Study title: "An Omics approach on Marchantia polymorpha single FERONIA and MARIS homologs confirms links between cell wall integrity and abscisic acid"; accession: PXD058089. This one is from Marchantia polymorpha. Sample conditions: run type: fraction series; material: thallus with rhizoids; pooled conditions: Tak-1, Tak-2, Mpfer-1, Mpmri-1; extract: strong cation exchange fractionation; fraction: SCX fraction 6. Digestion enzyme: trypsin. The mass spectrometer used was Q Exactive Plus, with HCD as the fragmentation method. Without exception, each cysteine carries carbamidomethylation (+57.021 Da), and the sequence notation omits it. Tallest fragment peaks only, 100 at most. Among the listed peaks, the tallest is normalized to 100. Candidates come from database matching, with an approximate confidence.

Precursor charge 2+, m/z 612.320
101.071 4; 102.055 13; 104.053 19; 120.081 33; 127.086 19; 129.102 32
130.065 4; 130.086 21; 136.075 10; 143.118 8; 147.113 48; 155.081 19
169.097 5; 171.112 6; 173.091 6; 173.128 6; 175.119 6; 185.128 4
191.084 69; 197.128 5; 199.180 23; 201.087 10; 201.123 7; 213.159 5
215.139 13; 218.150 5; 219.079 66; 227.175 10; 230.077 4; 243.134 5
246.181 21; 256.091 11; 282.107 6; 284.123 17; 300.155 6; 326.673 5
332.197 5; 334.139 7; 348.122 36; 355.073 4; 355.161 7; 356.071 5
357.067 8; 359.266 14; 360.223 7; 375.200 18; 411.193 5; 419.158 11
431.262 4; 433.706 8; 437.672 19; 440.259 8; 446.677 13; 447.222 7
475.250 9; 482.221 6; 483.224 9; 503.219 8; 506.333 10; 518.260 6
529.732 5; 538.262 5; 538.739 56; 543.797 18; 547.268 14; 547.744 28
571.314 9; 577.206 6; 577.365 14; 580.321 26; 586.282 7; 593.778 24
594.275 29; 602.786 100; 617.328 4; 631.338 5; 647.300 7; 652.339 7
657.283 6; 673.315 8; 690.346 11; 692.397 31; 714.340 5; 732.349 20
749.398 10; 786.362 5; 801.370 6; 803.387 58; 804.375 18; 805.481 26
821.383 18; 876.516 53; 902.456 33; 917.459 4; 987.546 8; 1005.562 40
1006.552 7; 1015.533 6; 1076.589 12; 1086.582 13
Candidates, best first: {"M(ox)AEALDAFLVK": 0.99}
Modifications: oxidation on M1
Share of listed intensity explained: 44%
Assigned peaks: 147.113 y1 | 246.181 y2 | 359.266 y3 | 506.333 y4 | 577.365 y5 | 692.397 y6 | 805.481 y7 | 876.516 y8 | 1005.562 y9 | 1076.589 y10 | 219.079 b2 | 348.122 b3 | 419.158 b4 | 129.102 y1-H2O | 130.086 y1-NH3 | 987.546 y9-H2O | 155.081 b2-CH4SO | 284.123 b3-CH4SO | 355.161 b4-CH4SO | 191.084 a2 | 580.321 prec-CH4SO(2+) | 300.155 int ALD | 332.197 int AFL | 334.139 int DAF | 431.262 int AFLV | 447.222 int LDAF | 102.055 imm E | 104.053 imm M | 120.081 imm F
Probably mixed in: LLEYGNMLVAEQDNVK/3 at m/z 612.64, with 227.175 b2 | 360.223 y3 | 475.250 y4 | 690.346 b6 | 732.349 y6 | 803.387 y7 | 821.383 b7 | 902.456 y8 | 1015.533 y9